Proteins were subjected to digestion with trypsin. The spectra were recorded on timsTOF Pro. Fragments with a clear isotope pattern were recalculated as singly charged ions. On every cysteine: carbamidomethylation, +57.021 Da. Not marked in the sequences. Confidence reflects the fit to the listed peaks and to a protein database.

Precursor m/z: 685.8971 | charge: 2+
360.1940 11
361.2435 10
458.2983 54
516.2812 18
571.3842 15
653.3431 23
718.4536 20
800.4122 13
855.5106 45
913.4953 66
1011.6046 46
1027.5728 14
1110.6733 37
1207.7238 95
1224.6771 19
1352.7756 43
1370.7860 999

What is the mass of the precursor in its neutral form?
Multiplying (m/z − 1.00728) by 2 gives a neutral mass of 1369.780 Da.

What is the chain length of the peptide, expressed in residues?
Peptide length = 11 residues.

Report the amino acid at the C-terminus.
That is lysine (K).

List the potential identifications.
YPVGVHFLPK[hydroxyisobutyryl]K
Chance of being right: 90%

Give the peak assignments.
- precursor, 1370.7860
- y10, 1207.7238
- b8, 913.4953
- y3, 458.2983
- y8, 1011.6046
- y6, 855.5106
- y9, 1110.6733
- b6, 653.3431
- y5, 718.4536
- b10, 1224.6771
- b5, 516.2812
- y4, 571.3842
- b7, 800.4122
- b3, 360.1940
- y2, 361.2435

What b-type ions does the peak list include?
b3, b5, b6, b7, b8 and b10.

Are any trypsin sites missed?
It has none.

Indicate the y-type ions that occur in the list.
y2, y3, y4, y5, y6, y8, y9 and y10.